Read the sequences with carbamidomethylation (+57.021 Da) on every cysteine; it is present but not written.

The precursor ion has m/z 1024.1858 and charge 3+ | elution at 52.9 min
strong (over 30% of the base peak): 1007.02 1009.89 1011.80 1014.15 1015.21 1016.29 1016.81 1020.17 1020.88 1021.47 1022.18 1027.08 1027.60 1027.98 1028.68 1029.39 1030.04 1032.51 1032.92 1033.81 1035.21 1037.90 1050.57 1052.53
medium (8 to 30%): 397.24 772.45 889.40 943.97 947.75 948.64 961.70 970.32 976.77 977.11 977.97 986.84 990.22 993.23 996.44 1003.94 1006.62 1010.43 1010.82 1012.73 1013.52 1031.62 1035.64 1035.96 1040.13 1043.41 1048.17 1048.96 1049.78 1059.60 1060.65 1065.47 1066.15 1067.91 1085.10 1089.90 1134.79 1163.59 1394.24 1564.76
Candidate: VADPDLALLVIDGTIGQQCFNQAEAFHK
Certainty: toss-up
Other contenders: n/a
Neutral mass: 3069.536 Da
What each peak is:
1032.51: y18++
1394.24: b26++
1564.76: y13+

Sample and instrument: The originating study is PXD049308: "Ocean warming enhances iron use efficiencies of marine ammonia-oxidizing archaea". The sample was prepared from Nitrosopumilus maritimus SCM1. Sample details: strain: SCM1; material: whole cells; medium: trace metal clean medium with 1 mM ammonia. The digestion used trypsin. The mass spectrometer used for acquisition was Orbitrap Fusion. Fragments were measured at unit resolution, so match them within 0.5 m/z.